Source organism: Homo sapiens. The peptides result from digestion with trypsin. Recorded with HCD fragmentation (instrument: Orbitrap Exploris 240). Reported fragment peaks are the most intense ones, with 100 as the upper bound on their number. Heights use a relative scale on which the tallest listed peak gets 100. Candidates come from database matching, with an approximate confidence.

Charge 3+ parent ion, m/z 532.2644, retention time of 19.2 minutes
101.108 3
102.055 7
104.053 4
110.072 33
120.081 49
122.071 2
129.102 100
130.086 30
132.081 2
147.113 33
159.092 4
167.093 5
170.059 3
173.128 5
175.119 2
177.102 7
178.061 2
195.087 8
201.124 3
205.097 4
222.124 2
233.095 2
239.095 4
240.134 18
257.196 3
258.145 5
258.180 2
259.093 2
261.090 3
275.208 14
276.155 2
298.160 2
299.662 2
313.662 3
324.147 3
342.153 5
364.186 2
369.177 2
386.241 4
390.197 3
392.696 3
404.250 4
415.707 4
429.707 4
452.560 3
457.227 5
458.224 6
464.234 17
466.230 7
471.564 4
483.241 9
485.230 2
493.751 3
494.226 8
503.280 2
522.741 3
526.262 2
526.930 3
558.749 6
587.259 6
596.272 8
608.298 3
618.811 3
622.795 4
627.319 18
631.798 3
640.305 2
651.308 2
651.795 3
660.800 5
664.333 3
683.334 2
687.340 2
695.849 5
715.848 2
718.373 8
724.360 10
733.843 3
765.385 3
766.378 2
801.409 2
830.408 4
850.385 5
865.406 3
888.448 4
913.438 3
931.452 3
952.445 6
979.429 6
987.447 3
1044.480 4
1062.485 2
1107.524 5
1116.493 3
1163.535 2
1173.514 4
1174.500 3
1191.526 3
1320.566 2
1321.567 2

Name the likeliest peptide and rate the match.
FGHGRFQTMEEKK (99%)

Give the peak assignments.
mz,ion
101.108,K immonium
102.055,E immonium
104.053,M immonium
110.072,H immonium
120.081,F immonium
129.102,y1-H2O
130.086,y1-NH3
147.113,y1
167.093,internal GH-CO
177.102,a2
195.087,internal GH
205.097,b2
233.095,internal TM
257.196,y2-H2O
258.145,y4-H2O^2
258.180,y2-NH3
259.093,internal EE
261.090,internal ME
275.208,y2
324.147,b3-H2O
342.153,b3
386.241,y3-H2O
404.250,y3
415.707,b7^2
457.227,b8-H2O^2
464.234,y11^3
466.230,b8^2
483.241,y12^3
522.741,b9-H2O^2
526.262,precursor-H2O^3
596.272,b10^2
618.811,y10-NH3^2
627.319,y10^2
660.800,b11^2
664.333,y5
687.340,y11-NH3^2
695.849,y11^2
724.360,y12^2
765.385,y6
830.408,b7
913.438,b8-H2O
931.452,b8
1044.480,b9-H2O
1062.485,b9
1163.535,a10
1174.500,b10-NH3
1191.526,b10